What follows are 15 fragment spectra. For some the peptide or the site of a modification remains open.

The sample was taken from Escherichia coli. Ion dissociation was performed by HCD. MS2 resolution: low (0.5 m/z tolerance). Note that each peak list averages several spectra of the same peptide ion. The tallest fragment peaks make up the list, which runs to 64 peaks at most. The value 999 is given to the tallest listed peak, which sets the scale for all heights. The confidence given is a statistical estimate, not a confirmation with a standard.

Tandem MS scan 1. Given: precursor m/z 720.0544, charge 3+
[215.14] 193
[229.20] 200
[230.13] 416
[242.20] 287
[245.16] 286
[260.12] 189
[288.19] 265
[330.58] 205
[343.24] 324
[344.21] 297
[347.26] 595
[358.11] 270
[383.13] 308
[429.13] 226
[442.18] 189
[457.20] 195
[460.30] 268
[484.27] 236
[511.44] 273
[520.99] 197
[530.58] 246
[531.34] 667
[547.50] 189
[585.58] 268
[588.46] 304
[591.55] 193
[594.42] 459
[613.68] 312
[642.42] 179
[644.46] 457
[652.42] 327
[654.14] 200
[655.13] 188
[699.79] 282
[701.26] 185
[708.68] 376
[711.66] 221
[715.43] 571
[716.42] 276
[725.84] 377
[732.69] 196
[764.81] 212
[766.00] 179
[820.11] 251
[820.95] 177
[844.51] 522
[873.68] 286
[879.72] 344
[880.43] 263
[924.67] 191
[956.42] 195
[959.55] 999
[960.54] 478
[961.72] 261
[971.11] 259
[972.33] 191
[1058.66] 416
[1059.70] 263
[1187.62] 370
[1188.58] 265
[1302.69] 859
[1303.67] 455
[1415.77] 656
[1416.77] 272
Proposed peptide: LTWTQLLDEVDEALAL(+6)GHK, 99%
Chemical formula: C91[13C]6H154N24O31 | Monoisotopic mass: 2157.1413 Da
Fragment assignments:
ion	m/z
y4+	460.30
y5+ +A	531.34
y6+ +L	644.46
y7+ +A	715.43
y8+ +E	844.51
y9+ +D	959.55
y10+ +V	1058.66
y11+ +E	1187.62
y11++	594.42
y12+ +D	1302.69
y13+ +L	1415.77
y13++	708.68
y14++ +L	764.81
y16++ +TQ	879.72
b2+ +LT	215.14
y10-H2O++	520.99
y15-H2O++	820.11
b4-H2O+	484.27
b10-H2O++	591.55
y7+ iso1	716.42
y9+ iso1	960.54
y10+ iso1	1059.70
y11+ iso1	1188.58
y12+ iso1	1303.67
y13+ iso1	1416.77

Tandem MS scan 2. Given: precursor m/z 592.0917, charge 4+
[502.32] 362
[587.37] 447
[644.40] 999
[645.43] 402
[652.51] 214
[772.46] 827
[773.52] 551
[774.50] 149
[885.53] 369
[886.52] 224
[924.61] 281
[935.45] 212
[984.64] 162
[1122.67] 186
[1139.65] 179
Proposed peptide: KPLIISGTNAGSLEVIQAAANVAK, 90%
Chemical formula: C104H181N29O33 | Monoisotopic mass: 2364.3377 Da
Fragment assignments:
ion	m/z
y5+	502.32
y7+ +AA	644.40
y8+ +Q	772.46
y9+ +I	885.53
y10+ +V	984.64
b6+	652.51
b9+ +GTN	924.61
b12+ +AGS	1139.65
b12-NH3+	1122.67
y7+ iso1	645.43
y9+ iso1	886.52

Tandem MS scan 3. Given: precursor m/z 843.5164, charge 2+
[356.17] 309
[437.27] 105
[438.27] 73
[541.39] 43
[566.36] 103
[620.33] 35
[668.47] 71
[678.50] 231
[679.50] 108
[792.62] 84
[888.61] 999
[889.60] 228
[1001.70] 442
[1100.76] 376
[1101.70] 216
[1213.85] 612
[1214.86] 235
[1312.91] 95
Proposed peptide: GTNTVIVLPIGIGQL(+6)GK, 90%
Chemical formula: C70[13C]6H134N20O22 | Monoisotopic mass: 1685.0183 Da
Fragment assignments:
ion	m/z
y7+	678.50
y9+ +PI	888.61
y10+ +L	1001.70
y11+ +V	1100.76
y12+ +I	1213.85
y13+ +V	1312.91
b4-H2O+	356.17
b7-NH3+	668.47
y7+ iso1	679.50
y9+ iso1	889.60
y11+ iso1	1101.70
y12+ iso1	1214.86

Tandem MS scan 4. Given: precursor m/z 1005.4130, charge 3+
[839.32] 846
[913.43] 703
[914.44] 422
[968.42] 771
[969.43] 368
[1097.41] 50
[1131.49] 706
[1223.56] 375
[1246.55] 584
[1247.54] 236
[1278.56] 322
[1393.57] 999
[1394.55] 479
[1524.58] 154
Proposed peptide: AVYFPHQASNYDPDYDYEC(mmts)ATQDGAK, 90%
Chemical formula: C132H180N32O46S2 | Monoisotopic mass: 3013.2171 Da
Fragment assignments:
ion	m/z
y8+	839.32
y9+ +E	968.42
y10+ +Y	1131.49
y11+ +D	1246.55
y13+ +DY	1524.58
b11+	1278.56
b12+ +D	1393.57
b10-H2O+	1097.41
y9+ iso1	969.43
y11+ iso1	1247.54
b12+ iso1	1394.55

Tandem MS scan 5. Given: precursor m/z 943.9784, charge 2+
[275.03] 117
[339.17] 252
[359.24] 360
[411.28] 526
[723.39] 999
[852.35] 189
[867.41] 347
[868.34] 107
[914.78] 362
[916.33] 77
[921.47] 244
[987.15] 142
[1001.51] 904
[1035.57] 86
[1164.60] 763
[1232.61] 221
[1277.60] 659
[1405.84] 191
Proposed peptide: Q(pyro)AALDQLYSQLSNLDPK, 90%
Chemical formula: C83H131N21O29 | Monoisotopic mass: 1885.9422 Da
Fragment assignments:
ion	m/z
y3+ +DPK	359.24
y9+	1001.51
y10+ +Y	1164.60
y11+ +L	1277.60
y12+ +Q	1405.84
b7+	723.39
a4+	339.17

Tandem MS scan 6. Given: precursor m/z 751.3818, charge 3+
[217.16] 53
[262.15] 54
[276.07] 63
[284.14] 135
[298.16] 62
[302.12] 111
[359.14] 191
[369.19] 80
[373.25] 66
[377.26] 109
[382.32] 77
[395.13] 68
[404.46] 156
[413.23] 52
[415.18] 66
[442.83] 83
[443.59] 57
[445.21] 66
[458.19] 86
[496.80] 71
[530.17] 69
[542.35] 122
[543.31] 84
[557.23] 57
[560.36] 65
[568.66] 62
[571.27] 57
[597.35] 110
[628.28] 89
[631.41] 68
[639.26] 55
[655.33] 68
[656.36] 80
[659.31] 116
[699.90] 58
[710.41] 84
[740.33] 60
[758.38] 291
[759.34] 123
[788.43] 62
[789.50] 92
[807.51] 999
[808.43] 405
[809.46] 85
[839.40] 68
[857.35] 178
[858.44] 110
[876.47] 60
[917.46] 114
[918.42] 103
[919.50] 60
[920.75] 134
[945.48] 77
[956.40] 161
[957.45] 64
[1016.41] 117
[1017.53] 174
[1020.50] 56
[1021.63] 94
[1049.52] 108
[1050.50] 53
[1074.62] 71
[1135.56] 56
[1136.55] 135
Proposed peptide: N(deam)SVIDEVVVC(cam)DTIPL(+6)SDEIK, 99%
Chemical formula: C90[13C]6H160N22O37S | Monoisotopic mass: 2251.1237 Da
Fragment assignments:
ion	m/z
y6+	710.41
y7+ +P	807.51
y7++	404.46
y9+ +TI	1021.63
y10+ +D	1136.55
b3+ +N(deam)SV	302.12
b4+ +I	415.18
b5+ +D	530.17
b6+ +E	659.31
b7+ +V	758.38
b8+ +V	857.35
b9+ +V	956.40
y7-H2O+	789.50
y14-H2O++	788.43
b3-H2O+	284.14
b7-H2O+	740.33
b8-H2O+	839.40
b7+ iso1	759.34
y7+ iso1	808.43
b8+ iso1	858.44
b9+ iso1	957.45

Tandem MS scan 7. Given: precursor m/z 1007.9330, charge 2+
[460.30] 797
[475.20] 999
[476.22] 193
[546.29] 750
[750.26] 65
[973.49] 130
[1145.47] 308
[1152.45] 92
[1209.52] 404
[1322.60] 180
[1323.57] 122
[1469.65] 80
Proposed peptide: Q(pyro)TVYAFLGDGEM(ox)DEPESK, 90%
Chemical formula: C87H127N19O34S | Monoisotopic mass: 2013.8514 Da
Fragment assignments:
ion	m/z
y4+	460.30
y10+	1152.45
y11+ +G	1209.52
y12+ +L	1322.60
y13+ +F	1469.65
b4+	475.20
b5+ +A	546.29
b4+ iso1	476.22
y12+ iso1	1323.57

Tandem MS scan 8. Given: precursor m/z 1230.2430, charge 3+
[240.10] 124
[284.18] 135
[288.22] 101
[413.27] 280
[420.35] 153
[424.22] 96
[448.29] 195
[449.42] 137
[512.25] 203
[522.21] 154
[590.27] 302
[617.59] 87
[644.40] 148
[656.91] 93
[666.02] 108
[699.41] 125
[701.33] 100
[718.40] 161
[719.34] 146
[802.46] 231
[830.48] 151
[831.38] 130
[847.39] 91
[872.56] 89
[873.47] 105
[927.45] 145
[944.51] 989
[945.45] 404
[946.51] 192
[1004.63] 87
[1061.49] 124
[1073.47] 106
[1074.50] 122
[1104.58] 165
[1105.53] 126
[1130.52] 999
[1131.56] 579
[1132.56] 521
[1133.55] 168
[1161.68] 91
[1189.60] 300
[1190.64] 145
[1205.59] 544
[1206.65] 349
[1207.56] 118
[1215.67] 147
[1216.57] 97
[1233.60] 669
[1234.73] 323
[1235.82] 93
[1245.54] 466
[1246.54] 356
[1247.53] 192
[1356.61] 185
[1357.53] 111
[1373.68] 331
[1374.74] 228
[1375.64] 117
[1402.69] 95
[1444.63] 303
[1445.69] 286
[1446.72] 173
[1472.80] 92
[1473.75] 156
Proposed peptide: RAGYPVSVSSGATPAASN(deam)APSVESAQN(deam)GEPEQGNMLR, 98%
Chemical formula: C152H242N46O59S | Monoisotopic mass: 3687.7071 Da
Fragment assignments:
ion	m/z
y2+ +LR	288.22
y5+ +GNM	590.27
y6+ +Q	718.40
y7+ +E	847.39
y7++	424.22
y8+ +P	944.51
y9+ +E	1073.47
y10+ +G	1130.52
y11+ +N(deam)	1245.54
y12+ +Q	1373.68
y13+ +A	1444.63
b4+	448.29
b6+ +PV	644.40
b8+ +SV	830.48
b10+ +SS	1004.63
b11+ +G	1061.49
b13+ +AT	1233.60
b13++	617.59
b14++ +P	666.02
b16+ +AA	1472.80
b19++ +SN(deam)A	873.47
y8-NH3+	927.45
y12-NH3+	1356.61
b13-H2O+	1215.67
a8+	802.46
a12+	1104.58
a13+	1205.59
y6-NH3+ or b15++	701.33
y8+ iso1	945.45
y10+ iso1	1131.56
b13+ iso1	1234.73
y11+ iso1	1246.54
y12-NH3+ iso1	1357.53
y12+ iso1	1374.74
y13+ iso1	1445.69

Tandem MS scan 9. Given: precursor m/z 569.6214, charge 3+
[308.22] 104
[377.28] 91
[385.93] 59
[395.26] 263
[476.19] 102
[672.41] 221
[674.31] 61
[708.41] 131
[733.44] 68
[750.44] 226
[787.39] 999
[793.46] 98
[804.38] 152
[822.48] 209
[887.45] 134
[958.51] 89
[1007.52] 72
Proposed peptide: GGLGHISQAVDNYTFK, 90%
Chemical formula: C76H115N21O24 | Monoisotopic mass: 1705.8424 Da
Fragment assignments:
ion	m/z
y3+ +TFK	395.26
y5+ +NY	672.41
y6+ +D	787.39
b8+	750.44
y3-H2O+	377.28
b8-NH3+	733.44
b9-NH3+	804.38
a11+	1007.52

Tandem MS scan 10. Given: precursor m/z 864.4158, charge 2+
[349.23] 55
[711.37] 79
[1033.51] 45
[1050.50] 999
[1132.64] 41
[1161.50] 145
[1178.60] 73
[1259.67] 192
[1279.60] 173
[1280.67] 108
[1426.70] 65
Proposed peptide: GLMFTQPNQAAGYMAK, 90%
Chemical formula: C76H118N20O22S2 | Monoisotopic mass: 1726.8171 Da
Fragment assignments:
ion	m/z
y3+ +MAK	349.23
y7+	711.37
y10+ +PNQ	1050.50
y11+ +Q	1178.60
y12+ +T	1279.60
y13+ +F	1426.70
y10-NH3+	1033.51
y11-NH3+	1161.50
y12+ iso1	1280.67

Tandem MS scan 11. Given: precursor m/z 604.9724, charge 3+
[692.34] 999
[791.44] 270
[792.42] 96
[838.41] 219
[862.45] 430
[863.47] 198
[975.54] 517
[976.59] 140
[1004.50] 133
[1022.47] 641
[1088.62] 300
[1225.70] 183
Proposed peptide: DSGDNVHLLAVFSPWR, 90%
Chemical formula: C82H121N23O24 | Monoisotopic mass: 1811.8955 Da
Fragment assignments:
ion	m/z
y5+	692.34
y6+ +V	791.44
y7+ +A	862.45
y8+ +L	975.54
y9+ +L	1088.62
y10+ +H	1225.70
b8+	838.41
b10+ +LA	1022.47
b10-H2O+	1004.50
y6+ iso1	792.42
y7+ iso1	863.47
y8+ iso1	976.59

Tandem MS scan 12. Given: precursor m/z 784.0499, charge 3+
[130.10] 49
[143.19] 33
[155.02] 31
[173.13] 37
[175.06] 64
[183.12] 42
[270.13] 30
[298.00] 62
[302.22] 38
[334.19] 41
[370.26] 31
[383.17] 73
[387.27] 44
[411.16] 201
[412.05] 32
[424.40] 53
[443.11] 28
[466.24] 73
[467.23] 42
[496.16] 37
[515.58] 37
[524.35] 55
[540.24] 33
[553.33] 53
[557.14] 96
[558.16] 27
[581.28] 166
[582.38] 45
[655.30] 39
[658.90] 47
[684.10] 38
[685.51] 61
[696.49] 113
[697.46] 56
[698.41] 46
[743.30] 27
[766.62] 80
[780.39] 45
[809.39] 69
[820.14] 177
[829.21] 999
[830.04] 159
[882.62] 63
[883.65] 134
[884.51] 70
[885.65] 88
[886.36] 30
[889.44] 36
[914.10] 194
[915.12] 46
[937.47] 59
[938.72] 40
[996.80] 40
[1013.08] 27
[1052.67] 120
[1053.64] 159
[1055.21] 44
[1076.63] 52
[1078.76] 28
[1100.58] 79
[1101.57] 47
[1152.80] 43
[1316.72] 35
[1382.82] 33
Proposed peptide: Q(pyro)WILGLPGDATDYKLDDQYR, 99%
Chemical formula: C107H156N26O34 | Monoisotopic mass: 2349.1277 Da
Fragment assignments:
ion	m/z
y1+ +R	175.06
y3+ +QY	466.24
y5+ +DD	696.49
y6+ +L	809.39
y7+ +K	937.47
y8+ +Y	1100.58
y10+ +TD	1316.72
y10++	658.90
y13++ +GDA	780.39
y14++ +P	829.21
y16++ +GL	914.10
b2+ +Q(pyro)W	298.00
b3+ +I	411.16
b4+ +L	524.35
y14-H2O++	820.14
a2+	270.13
a3+	383.17
y4+ or b5+	581.28
y15++ or b16++	885.65
b3+ iso1	412.05
y5+ iso1	697.46
y8+ iso1	1101.57

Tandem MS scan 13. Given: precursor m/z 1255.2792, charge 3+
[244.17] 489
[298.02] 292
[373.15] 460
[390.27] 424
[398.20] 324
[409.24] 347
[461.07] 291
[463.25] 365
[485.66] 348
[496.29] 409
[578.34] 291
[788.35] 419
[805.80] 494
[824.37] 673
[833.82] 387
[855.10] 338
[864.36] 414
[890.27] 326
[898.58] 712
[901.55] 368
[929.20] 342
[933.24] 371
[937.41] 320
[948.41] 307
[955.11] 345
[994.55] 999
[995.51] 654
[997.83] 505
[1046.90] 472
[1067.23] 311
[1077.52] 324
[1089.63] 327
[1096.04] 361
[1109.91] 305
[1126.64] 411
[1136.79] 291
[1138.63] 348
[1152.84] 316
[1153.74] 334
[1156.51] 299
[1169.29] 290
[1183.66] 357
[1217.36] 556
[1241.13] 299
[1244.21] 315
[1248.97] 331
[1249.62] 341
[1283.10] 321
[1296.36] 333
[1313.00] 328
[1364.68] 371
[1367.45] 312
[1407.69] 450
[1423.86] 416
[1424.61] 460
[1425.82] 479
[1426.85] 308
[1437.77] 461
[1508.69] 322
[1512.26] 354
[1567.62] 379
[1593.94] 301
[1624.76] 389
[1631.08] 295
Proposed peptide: QNFLQTDASINHGNSGGALVN(deam)SLGELMGINTLSFDK, 30%; or QNFLQTDASINHGN(deam)SGGALVNSLGELMGINTLSFDK, 30%; or QNFLQTDASIN(deam)HGNSGGALVNSLGELMGINTLSFDK, 25%
Fragment assignments (best match):
ion	m/z
y3+ +FDK	409.24
y4+ +S	496.29
y7+ +NTL	824.37
y8+ +I	937.41
y9+ +G	994.55
y12+ +ELM	1367.45
y13+ +G	1424.61
y15+ +SL	1624.76
y28++	1423.86
y31++ +TDA	1567.62
y32++ +Q	1631.08
b3+ +QNF	390.27
y23++ or y34-NH3+++	1169.29
precursor-H2O+++	1249.62
y9+ iso1	995.51

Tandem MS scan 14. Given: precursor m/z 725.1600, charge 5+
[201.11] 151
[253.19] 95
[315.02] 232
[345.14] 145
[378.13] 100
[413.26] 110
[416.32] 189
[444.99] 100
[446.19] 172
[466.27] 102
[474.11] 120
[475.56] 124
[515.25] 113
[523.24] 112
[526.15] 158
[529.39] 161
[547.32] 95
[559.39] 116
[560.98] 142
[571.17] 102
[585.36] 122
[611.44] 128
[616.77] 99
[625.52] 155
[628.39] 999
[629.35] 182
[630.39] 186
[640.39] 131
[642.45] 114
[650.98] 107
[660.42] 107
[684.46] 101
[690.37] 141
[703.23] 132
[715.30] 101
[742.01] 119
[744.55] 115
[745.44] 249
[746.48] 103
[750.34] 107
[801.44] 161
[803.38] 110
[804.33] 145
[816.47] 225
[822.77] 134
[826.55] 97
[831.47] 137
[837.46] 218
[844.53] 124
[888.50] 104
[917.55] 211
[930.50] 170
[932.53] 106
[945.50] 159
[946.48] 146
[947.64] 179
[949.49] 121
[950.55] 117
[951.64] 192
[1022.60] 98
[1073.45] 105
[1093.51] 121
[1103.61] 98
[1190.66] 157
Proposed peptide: KQDPSGAFVWTTYAALQSLQAGLN(deam)QSDDPAEIAK, 90%
Chemical formula: C160H245N41O55 | Monoisotopic mass: 3620.7635 Da
Fragment assignments:
ion	m/z
y6+	628.39
y9+ +SDD	945.50
y10+ +Q	1073.45
b7+	684.46
b8+ +F	831.47
b8++	416.32
b9+ +V	930.50
y2-NH3+	201.11
y6+ iso1	629.35

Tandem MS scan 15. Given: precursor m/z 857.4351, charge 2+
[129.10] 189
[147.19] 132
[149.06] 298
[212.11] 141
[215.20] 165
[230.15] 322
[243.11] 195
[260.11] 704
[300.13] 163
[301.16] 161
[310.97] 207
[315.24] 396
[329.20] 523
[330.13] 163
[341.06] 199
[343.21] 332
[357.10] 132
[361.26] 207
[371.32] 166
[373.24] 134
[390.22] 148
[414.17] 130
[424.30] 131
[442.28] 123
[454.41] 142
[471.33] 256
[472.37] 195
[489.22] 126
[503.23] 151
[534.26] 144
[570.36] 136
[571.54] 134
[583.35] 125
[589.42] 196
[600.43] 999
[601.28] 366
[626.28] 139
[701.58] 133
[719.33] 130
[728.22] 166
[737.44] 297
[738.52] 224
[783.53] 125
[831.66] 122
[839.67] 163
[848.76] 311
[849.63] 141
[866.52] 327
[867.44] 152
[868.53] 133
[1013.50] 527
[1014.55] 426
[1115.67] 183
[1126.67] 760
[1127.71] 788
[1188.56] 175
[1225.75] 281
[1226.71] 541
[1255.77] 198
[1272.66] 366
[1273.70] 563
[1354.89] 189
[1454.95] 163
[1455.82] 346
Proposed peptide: MQTQVLFEHPLNEK, 99%
Chemical formula: C76H120N20O23S | Monoisotopic mass: 1712.8556 Da
Fragment assignments:
ion	m/z
y1+ +K	147.19
y3+ +NE	390.22
y4+ +L	503.23
y5+ +P	600.43
y6+ +H	737.44
y7+ +E	866.52
y8+ +F	1013.50
y9+ +L	1126.67
y10+ +V	1225.75
y12+ +TQ	1454.95
y12++	728.22
b2+ +MQ	260.11
b3+ +T	361.26
b4+ +Q	489.22
b6+ +VL	701.58
y1-H2O+	129.10
y3-NH3+	373.24
y5-NH3+	583.35
b2-NH3+	243.11
b3-H2O+	343.21
b4-H2O+	471.33
b5-H2O+	570.36
precursor-H2O++	848.76
y5+ iso1	601.28
y7+ iso1	867.44
y8+ iso1	1014.55